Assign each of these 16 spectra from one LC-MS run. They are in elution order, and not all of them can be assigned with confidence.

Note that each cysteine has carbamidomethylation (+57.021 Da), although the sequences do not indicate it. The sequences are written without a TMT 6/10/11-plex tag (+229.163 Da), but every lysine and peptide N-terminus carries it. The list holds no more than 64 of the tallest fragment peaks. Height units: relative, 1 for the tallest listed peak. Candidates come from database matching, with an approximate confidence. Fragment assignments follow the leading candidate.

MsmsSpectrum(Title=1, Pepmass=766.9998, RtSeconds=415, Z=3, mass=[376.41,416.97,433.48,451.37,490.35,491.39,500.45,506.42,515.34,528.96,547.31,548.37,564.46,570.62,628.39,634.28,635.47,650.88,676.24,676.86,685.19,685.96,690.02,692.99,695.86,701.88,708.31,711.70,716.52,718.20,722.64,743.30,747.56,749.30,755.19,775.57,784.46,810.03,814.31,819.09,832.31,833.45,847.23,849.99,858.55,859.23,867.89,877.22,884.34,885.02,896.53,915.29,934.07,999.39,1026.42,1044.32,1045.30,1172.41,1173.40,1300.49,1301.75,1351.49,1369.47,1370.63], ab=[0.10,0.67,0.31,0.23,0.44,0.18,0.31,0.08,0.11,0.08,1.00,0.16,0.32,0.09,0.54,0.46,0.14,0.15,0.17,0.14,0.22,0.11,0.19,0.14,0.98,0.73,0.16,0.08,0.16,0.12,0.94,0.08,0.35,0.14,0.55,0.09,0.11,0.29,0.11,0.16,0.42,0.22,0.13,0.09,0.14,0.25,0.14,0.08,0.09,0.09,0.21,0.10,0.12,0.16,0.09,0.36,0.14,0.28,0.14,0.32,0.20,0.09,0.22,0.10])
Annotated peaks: y1 +K 376.41, y2 +G 433.48, y3 +G 490.35, y4 +G 547.31, y5 +S 634.28, y7 +PT 832.31, y8 +S(+79.97) 999.39, y8++ 500.45, y9++ +Q 564.46, y10++ +Q 628.39, y11++ +E 692.99, y12++ +T 743.30, b5 814.31, b6 +T 915.29, b7 +E 1044.32, b8 +Q 1172.41, b9 +Q 1300.49, b9++ 650.88, b13++ 877.22, b15++ +GG 934.07, y8-H3PO4++ 451.37, y9-H3PO4++ 515.34, b7-H2O 1026.42, b10-H3PO4 1369.47, b10-H3PO4++ 685.19, b12-H3PO4++ 784.46, b13-H2O++ 867.89, b14-H2O++ 896.53, b15-H3PO4++ 885.02, y7++ or a2 416.97, y3 iso1 491.39, y4 iso1 548.37, y5 iso1 635.47, b7 iso1 1045.30, b8 iso1 1173.40, b10-H3PO4 iso1 1370.63
First choice: SQS(+79.97)SDTEQQS(+79.97)PTSGGGK (confidence 45%); alternatively SQSS(+79.97)DTEQQS(+79.97)PTSGGGK (confidence 35%); alternatively S(+79.97)QSSDTEQQS(+79.97)PTSGGGK (confidence 15%)
Species: Homo sapiens

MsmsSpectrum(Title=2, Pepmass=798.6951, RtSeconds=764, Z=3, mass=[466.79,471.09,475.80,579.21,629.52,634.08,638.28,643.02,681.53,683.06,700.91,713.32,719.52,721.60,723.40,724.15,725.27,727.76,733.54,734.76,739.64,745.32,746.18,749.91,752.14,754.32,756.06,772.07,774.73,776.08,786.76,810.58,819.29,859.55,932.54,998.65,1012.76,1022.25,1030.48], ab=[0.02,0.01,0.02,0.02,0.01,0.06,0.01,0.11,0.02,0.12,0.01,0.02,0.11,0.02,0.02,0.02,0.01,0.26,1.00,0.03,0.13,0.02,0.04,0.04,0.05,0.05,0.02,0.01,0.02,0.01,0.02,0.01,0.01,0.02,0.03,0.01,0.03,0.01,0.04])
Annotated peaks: y5 579.21, y6 +S(+79.97) 746.18, y8 +QR 1030.48, b11++ 683.06, y8-H3PO4 932.54, y8-H3PO4++ 466.79, b11-H3PO4++ 634.08, b14-H3PO4++ 859.55
First choice: ASSSGPRS(+79.97)PLDQRS(+79.97)PYGSR (confidence 35%); alternatively AS(+79.97)SSGPRSPLDQRS(+79.97)PYGSR (confidence 15%); alternatively ASS(+79.97)SGPRSPLDQRS(+79.97)PYGSR (confidence 15%); alternatively ASSS(+79.97)GPRSPLDQRS(+79.97)PYGSR (confidence 10%)

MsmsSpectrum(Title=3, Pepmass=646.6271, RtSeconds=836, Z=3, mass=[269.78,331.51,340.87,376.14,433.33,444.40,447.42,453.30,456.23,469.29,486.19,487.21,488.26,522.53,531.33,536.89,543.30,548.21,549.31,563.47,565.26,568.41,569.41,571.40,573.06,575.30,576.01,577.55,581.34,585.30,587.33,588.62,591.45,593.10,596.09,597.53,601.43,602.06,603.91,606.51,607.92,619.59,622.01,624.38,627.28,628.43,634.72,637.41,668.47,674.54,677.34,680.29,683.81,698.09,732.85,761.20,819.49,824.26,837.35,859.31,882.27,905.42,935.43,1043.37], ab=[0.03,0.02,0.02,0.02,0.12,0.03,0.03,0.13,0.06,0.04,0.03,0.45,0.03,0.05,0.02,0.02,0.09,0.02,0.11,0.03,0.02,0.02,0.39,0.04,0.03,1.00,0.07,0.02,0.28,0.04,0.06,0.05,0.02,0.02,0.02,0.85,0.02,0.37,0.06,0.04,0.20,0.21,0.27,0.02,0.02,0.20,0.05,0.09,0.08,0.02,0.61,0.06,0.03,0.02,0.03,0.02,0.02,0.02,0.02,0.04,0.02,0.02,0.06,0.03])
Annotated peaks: y4 456.23, y5 +S 543.30, y6 +H 680.29, y8 +PQ 905.42, y8++ 453.30, y12++ 677.34, b3 +TSS(+79.97) 585.30, y12-H3PO4++ 628.43, b3-H3PO4 487.21, b7-H3PO4 935.43, b3-H3PO4 iso1 488.26
First choice: TSS(+79.97)PPSS(+79.97)PQHSPALR (confidence 60%); alternatively TS(+79.97)SPPSS(+79.97)PQHSPALR (confidence 20%); alternatively T(+79.97)SSPPSS(+79.97)PQHSPALR (confidence 10%)
Species: Homo sapiens

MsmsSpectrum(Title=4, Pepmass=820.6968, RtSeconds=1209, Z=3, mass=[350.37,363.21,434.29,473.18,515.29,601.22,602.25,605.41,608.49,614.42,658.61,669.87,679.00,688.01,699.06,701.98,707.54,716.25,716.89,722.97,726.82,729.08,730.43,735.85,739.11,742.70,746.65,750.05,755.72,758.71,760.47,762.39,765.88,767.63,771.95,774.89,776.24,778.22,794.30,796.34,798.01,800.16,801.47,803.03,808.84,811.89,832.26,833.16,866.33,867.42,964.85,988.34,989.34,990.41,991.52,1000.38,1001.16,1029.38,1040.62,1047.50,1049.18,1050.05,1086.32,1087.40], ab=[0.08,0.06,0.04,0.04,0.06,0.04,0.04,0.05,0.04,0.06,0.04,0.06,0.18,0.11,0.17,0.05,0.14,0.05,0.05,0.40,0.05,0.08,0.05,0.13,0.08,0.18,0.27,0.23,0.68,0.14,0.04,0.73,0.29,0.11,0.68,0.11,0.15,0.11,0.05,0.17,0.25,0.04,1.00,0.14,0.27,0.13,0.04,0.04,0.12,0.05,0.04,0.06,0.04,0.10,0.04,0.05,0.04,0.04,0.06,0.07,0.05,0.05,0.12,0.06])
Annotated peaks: y6 602.25, y7 +P 699.06, y8 +S(+79.97) 866.33, y10 +GY 1086.32, y14++ 735.85, b3 +GAD 473.18, b5 +AG 601.22, b6 +S 688.01, b7 +S 774.89, b10 +GGT 990.41, b15++ 716.25, b16++ +Y 798.01, b21++ 1049.18, y10-H3PO4 988.34, y16-H3PO4++ 765.88, y17-H3PO4++ 794.30, b20-H3PO4++ 964.85, b21-H3PO4++ 1000.38, y8 iso1 867.42, y10-H3PO4 iso1 989.34, b10 iso1 991.52
First choice: GADAGSSGGTGPTEGYS(+79.97)PPAASTR (confidence 99%)
Theoretical neutral mass: 2459.0805 Da | Intensity explained: 22% | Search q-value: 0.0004 | Species: Homo sapiens

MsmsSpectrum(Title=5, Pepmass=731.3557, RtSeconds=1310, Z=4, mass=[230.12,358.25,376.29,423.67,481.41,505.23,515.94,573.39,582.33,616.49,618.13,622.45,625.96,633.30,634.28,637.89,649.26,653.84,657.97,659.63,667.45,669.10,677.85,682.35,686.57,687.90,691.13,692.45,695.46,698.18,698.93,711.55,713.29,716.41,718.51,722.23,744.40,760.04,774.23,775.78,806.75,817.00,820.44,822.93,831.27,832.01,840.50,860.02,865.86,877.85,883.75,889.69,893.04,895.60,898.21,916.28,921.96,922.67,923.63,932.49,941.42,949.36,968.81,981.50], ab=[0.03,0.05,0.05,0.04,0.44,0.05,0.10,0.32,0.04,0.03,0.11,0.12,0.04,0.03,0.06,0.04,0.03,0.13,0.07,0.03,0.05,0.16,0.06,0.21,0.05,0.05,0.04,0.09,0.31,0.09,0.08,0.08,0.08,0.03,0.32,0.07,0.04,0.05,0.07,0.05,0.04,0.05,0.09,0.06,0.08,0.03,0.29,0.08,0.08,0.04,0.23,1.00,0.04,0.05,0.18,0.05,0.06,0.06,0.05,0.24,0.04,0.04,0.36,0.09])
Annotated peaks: y1 +K 376.29, y2 +E 505.23, y3 +E 634.28, y5 +GE 820.44, y6 +E 949.36, y7++ +K 653.84, y8++ +E 718.51, y10++ +ED 840.50, y11++ +D 898.21, y12++ +S(+79.97) 981.50, b4++ 481.41, b6++ +S(+79.97)D 622.45, b8++ +ED 744.40, b5-H3PO4++ 515.94, b6-H3PO4++ 573.39, b7-H3PO4++ 637.89, b8-H3PO4++ 695.46, b9-H3PO4++ 760.04, y6-NH3 or y12-H3PO4++ 932.49
First choice: QKMDS(+79.97)DEDEKEGEEEK (confidence 99%)
Theoretical neutral mass: 2921.4025 Da | Intensity explained: 42% | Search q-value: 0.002 | Species: Homo sapiens

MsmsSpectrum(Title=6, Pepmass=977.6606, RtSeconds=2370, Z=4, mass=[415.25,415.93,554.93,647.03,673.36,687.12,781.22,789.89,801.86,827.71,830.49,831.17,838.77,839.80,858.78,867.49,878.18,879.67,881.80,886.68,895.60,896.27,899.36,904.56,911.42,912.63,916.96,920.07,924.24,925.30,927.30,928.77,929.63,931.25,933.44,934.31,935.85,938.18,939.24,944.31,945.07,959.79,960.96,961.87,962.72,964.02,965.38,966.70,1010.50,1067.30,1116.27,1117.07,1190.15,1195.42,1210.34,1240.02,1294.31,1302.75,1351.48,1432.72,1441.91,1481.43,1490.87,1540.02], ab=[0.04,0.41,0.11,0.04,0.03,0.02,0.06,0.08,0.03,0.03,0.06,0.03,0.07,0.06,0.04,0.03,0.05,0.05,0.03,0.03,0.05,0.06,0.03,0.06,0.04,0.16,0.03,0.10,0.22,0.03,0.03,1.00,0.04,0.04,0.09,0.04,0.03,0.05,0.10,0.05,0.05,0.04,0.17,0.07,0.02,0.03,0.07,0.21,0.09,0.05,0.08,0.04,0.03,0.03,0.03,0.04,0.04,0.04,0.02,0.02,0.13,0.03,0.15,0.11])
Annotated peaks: y3 +PKK 830.49, y3++ 415.93, y5++ +YD 554.93, b17++ 1116.27, b24++ 1540.02, y10-H3PO4++ 789.89, b7-H3PO4 965.38, b9-H3PO4 1195.42, b15-H3PO4++ 944.31, b17-H3PO4++ 1067.30, b22-H3PO4++ 1351.48, b24-H3PO4++ 1490.87
First choice: HNQGDS(+79.97)DDDVEETHPMDGNDS(+79.97)DYDPKK (confidence 75%); alternatively HNQGDSDDDVEET(+79.97)HPMDGNDS(+79.97)DYDPKK (confidence 25%)
Species: Homo sapiens

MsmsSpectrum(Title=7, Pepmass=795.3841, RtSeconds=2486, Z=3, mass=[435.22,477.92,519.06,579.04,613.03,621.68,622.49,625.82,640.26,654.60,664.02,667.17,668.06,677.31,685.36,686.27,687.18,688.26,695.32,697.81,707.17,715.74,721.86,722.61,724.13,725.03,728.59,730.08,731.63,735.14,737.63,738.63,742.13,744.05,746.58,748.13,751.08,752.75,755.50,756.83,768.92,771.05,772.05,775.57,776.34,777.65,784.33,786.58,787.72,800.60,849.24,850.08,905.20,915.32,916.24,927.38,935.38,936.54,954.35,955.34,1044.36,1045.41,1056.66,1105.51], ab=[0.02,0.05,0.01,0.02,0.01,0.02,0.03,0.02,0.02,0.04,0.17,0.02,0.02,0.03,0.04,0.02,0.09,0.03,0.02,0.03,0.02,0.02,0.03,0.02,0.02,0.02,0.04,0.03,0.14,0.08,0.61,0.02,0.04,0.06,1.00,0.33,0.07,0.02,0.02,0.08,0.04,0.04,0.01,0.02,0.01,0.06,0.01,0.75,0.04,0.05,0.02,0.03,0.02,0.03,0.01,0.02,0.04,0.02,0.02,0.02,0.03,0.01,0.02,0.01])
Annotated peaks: y6 687.18, y8 +DL 915.32, y9 +E 1044.36, b6 935.38, b10++ 735.14, b17+++ 737.63, b11-H3PO4++ 744.05, b17-H3PO4++ 1056.66, b17-H2O+++ or b17-NH3+++ 731.63, y6 iso1 688.26, y8 iso1 916.24, b6 iso1 936.54, y9 iso1 1045.41
First choice: LHQVVETS(+79.97)HEDLPASQER (confidence 75%); alternatively LHQVVET(+79.97)SHEDLPASQER (confidence 10%)
Species: Homo sapiens

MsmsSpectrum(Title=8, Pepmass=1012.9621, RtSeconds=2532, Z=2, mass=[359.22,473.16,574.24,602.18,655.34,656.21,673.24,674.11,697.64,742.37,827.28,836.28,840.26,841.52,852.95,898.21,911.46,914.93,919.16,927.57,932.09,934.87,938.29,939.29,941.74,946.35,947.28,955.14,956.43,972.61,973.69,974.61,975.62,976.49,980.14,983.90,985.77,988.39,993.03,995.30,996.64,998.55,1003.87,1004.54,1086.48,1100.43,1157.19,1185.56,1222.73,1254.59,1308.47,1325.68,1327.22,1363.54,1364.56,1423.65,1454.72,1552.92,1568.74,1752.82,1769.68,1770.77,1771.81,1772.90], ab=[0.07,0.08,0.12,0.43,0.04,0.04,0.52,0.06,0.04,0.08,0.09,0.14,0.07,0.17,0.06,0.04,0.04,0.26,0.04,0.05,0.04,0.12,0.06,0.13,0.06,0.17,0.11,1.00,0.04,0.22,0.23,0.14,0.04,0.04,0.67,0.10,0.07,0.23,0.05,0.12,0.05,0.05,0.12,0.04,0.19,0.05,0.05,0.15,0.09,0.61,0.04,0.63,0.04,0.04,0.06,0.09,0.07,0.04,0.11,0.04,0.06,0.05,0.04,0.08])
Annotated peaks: y6 673.24, y7 +S(+79.97) 840.26, y8 +V 939.29, y12 1423.65, b1 +E 359.22, b2 +N 473.16, b3 +E 602.18, b5 +PQ 827.28, b7 +QM 1086.48, b8 +V 1185.56, y6-H2O 655.34, y7-H3PO4 742.37, y10-H3PO4 1100.43, y11-H2O 1308.47, y12-H3PO4 1325.68, y13-H3PO4 1454.72, y14-H3PO4 1568.74, b6-NH3 938.29, b9-H3PO4 1254.59, b14-H3PO4 1752.82, a3 574.24, parent-H2O++ 1003.87, y6 iso1 674.11
First choice: ENEPQQMVS(+79.97)PSNSLR (confidence 98%)
Theoretical neutral mass: 2023.9237 Da | Intensity explained: 44% | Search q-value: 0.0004 | Species: Homo sapiens

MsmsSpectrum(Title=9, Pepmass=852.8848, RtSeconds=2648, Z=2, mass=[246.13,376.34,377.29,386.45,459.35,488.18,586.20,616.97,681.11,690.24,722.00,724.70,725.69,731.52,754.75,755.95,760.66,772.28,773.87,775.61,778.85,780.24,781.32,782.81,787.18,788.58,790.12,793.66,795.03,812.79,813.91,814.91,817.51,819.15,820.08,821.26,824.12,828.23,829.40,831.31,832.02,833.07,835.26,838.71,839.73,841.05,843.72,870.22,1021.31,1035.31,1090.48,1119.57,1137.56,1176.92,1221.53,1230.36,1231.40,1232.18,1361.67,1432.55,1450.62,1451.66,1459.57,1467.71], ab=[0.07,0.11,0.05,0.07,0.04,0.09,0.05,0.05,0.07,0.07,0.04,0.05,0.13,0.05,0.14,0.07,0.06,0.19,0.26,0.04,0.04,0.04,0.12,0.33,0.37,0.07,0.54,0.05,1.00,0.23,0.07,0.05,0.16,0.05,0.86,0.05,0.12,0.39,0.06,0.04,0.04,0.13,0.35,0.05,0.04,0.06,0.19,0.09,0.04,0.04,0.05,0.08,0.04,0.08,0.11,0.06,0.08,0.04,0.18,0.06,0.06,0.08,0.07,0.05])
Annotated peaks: y2 +AR 246.13, y4 +IE 488.18, y7 +MSE 835.26, y9 +AD 1021.31, b5 870.22, b10 1459.57, y10-H3PO4 1090.48, y11-H3PO4 1221.53, b3-H3PO4 586.20, b5-H3PO4 772.28, b8-H3PO4 1119.57, b10-H3PO4 1361.67, b11-H3PO4 1432.55, parent-H2O++ 843.72
First choice: RMS(+79.97)ADMSEIEAR (confidence 75%); alternatively RMSADMS(+79.97)EIEAR (confidence 25%)
Species: Homo sapiens

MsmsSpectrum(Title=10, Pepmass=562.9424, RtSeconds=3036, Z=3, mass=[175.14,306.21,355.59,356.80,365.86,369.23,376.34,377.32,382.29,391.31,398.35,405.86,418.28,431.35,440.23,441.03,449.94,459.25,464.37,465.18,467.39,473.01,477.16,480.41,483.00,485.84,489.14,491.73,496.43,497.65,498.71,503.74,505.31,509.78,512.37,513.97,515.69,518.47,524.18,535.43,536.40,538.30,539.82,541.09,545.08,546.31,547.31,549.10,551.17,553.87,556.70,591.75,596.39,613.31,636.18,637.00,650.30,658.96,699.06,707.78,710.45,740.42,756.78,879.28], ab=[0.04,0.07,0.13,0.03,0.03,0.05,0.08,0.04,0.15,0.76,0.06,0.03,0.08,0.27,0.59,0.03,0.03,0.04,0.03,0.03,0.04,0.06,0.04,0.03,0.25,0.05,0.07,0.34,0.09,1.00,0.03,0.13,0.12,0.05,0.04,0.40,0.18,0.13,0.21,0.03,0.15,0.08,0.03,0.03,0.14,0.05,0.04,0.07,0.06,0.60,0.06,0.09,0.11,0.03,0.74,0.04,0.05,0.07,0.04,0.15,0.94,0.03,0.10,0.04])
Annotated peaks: y1 +R 175.14, y5 613.31, y6 +P 710.45, b2 +VS(+79.97) 496.43, b11++ 756.78, b2-H3PO4 398.35, b4-H3PO4++ 306.21, b6-H3PO4++ 440.23, b10-H3PO4++ 650.30, b11-H3PO4++ 707.78, y6++ or b4++ 355.59, y10++ or y5-NH3 596.39
First choice: VS(+79.97)GRTS(+79.97)PPLLDR (confidence 90%); alternatively VSGRT(+79.97)S(+79.97)PPLLDR (confidence 5%)
Theoretical neutral mass: 1685.8106 Da | Intensity explained: 25% | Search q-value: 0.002 | Species: Homo sapiens

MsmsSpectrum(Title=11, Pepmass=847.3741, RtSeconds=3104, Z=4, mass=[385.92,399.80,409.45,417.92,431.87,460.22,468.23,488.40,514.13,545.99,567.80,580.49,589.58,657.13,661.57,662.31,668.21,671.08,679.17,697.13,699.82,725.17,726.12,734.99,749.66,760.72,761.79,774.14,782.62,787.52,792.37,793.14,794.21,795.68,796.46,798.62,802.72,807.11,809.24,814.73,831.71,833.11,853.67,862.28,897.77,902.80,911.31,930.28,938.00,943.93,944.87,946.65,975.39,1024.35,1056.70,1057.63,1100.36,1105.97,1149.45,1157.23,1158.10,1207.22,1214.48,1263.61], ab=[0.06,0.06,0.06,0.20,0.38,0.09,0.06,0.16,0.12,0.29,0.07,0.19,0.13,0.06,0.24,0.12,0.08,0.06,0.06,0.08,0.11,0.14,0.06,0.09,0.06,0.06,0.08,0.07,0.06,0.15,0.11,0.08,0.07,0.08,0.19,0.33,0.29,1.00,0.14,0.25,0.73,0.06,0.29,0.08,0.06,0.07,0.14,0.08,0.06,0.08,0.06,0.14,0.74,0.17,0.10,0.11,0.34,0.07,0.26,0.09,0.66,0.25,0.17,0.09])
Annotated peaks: y4 468.23, y11++ 567.80, y12 +E 1263.61, y14++ +EE 761.79, y19++ 1024.35, b4 668.21, b5 +G 725.17, b6 +H 862.28, b6++ 431.87, b7 +I 975.39, b7++ 488.40, b8++ +D 545.99, b9++ +S 589.58, b10++ +Y 671.08, b12++ +GA 734.99, b13++ +D 792.37, y16-H3PO4++ 853.67, y18-H3PO4++ 946.65, y20-H3PO4++ 1056.70, y21-H3PO4++ 1100.36, y21++ or a9 1149.45, b5 iso1 726.12
First choice: GM(+15.99)AYGHIDSYGADDS(+79.97)EEEGAGPVERPPVR (confidence 98%)
Theoretical neutral mass: 3385.4761 Da | Intensity explained: 36% | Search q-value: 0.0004 | Species: Homo sapiens

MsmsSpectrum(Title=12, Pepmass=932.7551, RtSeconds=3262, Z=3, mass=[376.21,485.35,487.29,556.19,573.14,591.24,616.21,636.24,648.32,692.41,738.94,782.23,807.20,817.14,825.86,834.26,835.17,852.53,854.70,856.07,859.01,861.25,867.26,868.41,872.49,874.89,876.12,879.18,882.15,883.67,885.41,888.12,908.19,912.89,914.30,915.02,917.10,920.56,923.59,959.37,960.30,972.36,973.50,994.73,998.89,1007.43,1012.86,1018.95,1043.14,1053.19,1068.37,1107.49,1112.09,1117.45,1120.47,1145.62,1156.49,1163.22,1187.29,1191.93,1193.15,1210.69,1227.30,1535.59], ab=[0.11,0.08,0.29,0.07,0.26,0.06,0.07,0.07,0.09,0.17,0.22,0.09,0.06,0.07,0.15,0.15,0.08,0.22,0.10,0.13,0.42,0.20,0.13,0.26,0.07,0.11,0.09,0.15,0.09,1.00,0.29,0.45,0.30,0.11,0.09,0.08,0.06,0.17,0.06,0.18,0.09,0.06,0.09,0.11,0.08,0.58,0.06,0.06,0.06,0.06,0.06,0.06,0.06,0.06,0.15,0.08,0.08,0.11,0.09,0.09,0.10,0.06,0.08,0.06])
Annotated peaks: y1 +K 376.21, y4 +GSA 591.24, y5 +T 692.41, y15++ 883.67, y16++ +G 912.89, b3 +RDD 616.21, b6 +IED 973.50, b6++ 487.29, b8 +GD 1145.62, b11++ +SMI 738.94, b12++ +S 782.23, b13++ +S 825.86, b14++ +A 861.25, b17++ +T(+79.97)SD 1053.19, y15-H2O++ 874.89, b14-H2O++ 852.53, a8 1117.45
First choice: RDDIEDGDSMISSAT(+79.97)SDTGSAK (confidence 40%); alternatively RDDIEDGDSMISSATS(+79.97)DTGSAK (confidence 35%); alternatively RDDIEDGDSMISS(+79.97)ATSDTGSAK (confidence 15%)
Species: Homo sapiens

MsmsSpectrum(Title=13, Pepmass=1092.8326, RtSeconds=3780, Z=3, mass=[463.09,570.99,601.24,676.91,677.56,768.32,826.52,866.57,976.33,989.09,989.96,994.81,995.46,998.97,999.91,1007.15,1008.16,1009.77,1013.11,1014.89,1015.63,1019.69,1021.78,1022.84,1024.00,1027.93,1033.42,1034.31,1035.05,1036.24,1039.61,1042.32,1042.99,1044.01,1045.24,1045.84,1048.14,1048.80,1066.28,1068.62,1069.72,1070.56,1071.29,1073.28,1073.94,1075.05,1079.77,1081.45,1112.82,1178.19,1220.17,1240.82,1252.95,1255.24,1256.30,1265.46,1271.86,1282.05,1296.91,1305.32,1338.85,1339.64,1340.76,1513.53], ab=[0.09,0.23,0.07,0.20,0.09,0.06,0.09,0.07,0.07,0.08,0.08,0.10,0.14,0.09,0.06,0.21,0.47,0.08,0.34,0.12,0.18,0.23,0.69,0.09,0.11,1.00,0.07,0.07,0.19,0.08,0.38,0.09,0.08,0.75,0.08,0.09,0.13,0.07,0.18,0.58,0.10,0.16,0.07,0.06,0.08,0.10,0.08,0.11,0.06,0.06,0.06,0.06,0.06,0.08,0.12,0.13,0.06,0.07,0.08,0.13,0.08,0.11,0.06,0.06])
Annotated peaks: y7 768.32, y8++ +R 463.09, y10++ +SE 570.99, y12++ +PD 676.91, y15++ +PTT 826.52, y19++ 1013.11, y20++ +G 1042.32, b19++ 1068.62, b22++ +SER 1255.24
First choice: TNS(+79.97)GIS(+79.97)SASGGSTEPTTPDSERPAQALLR (confidence 10%); alternatively TNS(+79.97)GISS(+79.97)ASGGSTEPTTPDSERPAQALLR (confidence 10%); alternatively TNSGIS(+79.97)S(+79.97)ASGGSTEPTTPDSERPAQALLR (confidence 5%); alternatively TNS(+79.97)GISSAS(+79.97)GGSTEPTTPDSERPAQALLR (confidence 5%)

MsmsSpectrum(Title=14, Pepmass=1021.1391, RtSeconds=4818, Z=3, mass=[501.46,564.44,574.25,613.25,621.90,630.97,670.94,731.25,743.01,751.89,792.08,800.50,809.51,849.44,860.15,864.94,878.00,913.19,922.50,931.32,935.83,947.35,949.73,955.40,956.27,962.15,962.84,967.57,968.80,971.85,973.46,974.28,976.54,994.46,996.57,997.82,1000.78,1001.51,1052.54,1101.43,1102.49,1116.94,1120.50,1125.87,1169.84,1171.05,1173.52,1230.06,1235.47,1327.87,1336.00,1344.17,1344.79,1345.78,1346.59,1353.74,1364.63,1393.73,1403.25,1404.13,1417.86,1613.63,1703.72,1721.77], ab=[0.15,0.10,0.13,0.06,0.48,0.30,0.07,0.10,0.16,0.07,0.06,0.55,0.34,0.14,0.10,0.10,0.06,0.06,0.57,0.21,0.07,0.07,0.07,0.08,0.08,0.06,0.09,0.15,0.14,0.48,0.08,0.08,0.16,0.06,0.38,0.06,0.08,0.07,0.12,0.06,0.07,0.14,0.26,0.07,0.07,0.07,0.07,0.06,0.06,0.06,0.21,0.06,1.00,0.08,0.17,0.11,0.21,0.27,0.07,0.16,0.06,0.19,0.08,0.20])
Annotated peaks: y9 1120.50, y10 +D 1235.47, y11 +E 1364.63, y14 +IED 1721.77, b4 1001.51, b4++ 501.46, b6++ +GS(+79.97) 613.25, b7++ +D 670.94, b9++ +IE 792.08, b10++ +D 849.44, b12++ +ED 971.85, b14++ +ME 1101.43, b18++ 1336.00, b19++ +D 1393.73, y9-H2O 1102.49, y11-H2O 1346.59, y14-H2O 1703.72, b6-H3PO4++ 564.44, b7-H3PO4++ 621.90, b9-H3PO4++ 743.01, b10-H3PO4++ 800.50, b11-H3PO4++ 864.94, b12-H3PO4++ 922.50, b14-H3PO4++ 1052.54, b15-H3PO4++ 1116.94, b16-H3PO4++ 1173.52, b17-H3PO4++ 1230.06, b19-H3PO4++ 1344.79, y6 or y12-H2O++ 731.25
First choice: KREEGS(+79.97)DIEDEDMEELLNDTR (confidence 99%)
Theoretical neutral mass: 3060.4001 Da | Intensity explained: 60% | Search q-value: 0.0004 | Species: Homo sapiens

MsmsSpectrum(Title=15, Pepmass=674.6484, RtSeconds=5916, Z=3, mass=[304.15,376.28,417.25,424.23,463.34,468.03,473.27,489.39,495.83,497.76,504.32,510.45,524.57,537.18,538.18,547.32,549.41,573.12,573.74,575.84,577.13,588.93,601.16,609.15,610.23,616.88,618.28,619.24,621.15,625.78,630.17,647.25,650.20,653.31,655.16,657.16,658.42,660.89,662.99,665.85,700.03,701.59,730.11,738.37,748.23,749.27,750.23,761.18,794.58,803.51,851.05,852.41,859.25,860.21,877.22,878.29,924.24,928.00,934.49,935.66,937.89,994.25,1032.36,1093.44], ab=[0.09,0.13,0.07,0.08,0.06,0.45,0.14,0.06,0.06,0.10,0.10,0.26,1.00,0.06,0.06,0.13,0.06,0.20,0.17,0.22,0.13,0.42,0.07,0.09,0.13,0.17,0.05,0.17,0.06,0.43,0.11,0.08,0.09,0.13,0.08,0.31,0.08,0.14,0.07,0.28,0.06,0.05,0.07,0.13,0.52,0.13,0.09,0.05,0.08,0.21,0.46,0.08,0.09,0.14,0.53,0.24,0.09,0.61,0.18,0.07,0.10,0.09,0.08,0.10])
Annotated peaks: y2 +ER 304.15, y3 +I 417.25, y4 +S 504.32, y5 +D 619.24, y6 +E 748.23, y7 +E 877.22, y8++ +L 495.83, b3 +TFM 609.15, b4 +E 738.37, b6 +IT(+79.97) 1032.36, b7++ +L 573.12, b11++ 803.51, b13++ +IE 924.24, y5-H2O 601.16, y6-H2O 730.11, y9-H3PO4++ 537.18, y11-H3PO4++ 658.42, b6-H3PO4 934.49, b7-H3PO4++ 524.57, b8-H3PO4++ 588.93, b9-H3PO4++ 653.31, b12-H2O++ or b5 851.05, b12++ or y7-NH3 860.21, y6 iso1 749.27, y7 iso1 878.29, b6-H3PO4 iso1 935.66
First choice: TFMEIT(+79.97)LEEDSIER (confidence 99%)
Theoretical neutral mass: 2020.9267 Da | Intensity explained: 50% | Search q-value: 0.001 | Species: Homo sapiens

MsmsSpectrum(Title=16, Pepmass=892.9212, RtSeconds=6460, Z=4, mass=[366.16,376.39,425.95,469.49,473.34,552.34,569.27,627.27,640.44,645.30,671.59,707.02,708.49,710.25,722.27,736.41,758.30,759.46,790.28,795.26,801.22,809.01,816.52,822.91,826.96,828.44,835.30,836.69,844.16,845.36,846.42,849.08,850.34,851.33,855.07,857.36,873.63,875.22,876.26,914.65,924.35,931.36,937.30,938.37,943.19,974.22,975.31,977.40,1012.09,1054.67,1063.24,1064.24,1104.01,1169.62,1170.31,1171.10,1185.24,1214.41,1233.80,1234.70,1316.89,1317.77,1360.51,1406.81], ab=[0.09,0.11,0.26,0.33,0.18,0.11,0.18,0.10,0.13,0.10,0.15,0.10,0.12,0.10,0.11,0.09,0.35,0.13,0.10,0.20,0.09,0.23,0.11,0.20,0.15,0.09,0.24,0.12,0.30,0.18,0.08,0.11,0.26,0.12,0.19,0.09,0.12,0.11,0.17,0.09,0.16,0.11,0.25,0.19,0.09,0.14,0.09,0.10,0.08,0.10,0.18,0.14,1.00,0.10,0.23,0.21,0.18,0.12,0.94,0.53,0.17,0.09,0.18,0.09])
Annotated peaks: y2 +PK 473.34, y5 +PIS(+79.97) 850.34, y6 +S 937.30, y6++ 469.49, y18++ 1185.24, y19++ +P 1233.80, b4 645.30, b5 +I 758.30, b7 +SE 974.22, b21++ 1316.89, b4-H2O or y10-H3PO4++ 627.27, b5 iso1 759.46, y6 iso1 938.37, b7 iso1 975.31
First choice: AEQSISEEPGWEEEEEELMGISPIS(+79.97)PK (confidence 90%)
Theoretical neutral mass: 3567.6621 Da | Intensity explained: 29% | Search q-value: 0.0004 | Species: Homo sapiens

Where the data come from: The specimen is from Homo sapiens. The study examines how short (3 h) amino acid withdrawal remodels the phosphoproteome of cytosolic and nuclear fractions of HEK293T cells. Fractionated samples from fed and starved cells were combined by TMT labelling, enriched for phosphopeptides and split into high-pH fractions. Conditions of this sample: strain: HEK293T; material: cells; extract: phosphopeptide enrichment (Fe-NTA); fraction: 3. The proteins had been digested by trypsin. Instrument used: Orbitrap Fusion Lumos. Fragmentation used: CID. Low-resolution MS/MS; allow 0.5 m/z on fragment masses.